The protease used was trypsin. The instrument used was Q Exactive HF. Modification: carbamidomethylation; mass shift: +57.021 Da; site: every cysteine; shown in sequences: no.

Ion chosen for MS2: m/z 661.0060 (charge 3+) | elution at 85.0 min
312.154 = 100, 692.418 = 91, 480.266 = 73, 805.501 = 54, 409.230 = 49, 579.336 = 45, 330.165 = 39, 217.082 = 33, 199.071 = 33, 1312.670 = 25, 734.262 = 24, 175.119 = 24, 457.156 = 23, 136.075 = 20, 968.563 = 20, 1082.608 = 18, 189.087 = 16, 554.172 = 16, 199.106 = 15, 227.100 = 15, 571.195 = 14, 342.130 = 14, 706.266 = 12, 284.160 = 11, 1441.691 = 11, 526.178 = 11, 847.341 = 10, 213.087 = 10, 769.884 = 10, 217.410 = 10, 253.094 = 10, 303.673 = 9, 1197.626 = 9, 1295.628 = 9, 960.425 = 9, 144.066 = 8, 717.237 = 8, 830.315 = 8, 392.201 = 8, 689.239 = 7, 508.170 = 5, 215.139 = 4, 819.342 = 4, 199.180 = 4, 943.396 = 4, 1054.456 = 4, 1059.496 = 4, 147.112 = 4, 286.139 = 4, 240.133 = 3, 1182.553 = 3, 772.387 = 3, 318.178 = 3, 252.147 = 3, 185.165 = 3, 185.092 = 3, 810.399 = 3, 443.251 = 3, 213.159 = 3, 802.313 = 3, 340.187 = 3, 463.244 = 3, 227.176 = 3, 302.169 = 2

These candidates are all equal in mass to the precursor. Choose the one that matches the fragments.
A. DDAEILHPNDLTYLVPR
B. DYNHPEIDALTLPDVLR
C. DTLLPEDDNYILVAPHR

Answer C: DTLLPEDDNYILVAPHR.

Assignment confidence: high, 99%
Ion assignments:
  312.15 b3-H2O
  692.42 y6
  480.27 y4
  805.50 y7
  409.23 y3
  579.34 y5
  330.17 b3
  217.08 b2
  199.07 b2-H2O
  1312.67 y11
  734.26 PEDDNY internal
  175.12 y1
  457.16 PEDD internal
  136.08 immonium Y
  968.56 y8
  1082.61 y9
  189.09 a2
  199.11 PE-CO internal
  227.10 PE internal
  571.20 PEDDN internal
  342.13 PED internal
  1441.69 y12
  769.88 y13^2+
  1197.63 y10
  1295.63 y11-NH3
  392.20 y3-NH3
  508.17 DDNY internal
  215.14 TL internal
  199.18 LL-CO internal
  185.17 LV-CO internal
  443.25 b4
  213.16 LV internal
  340.19 LPE internal
  463.24 y4-NH3
  227.18 LL internal
  302.17 a3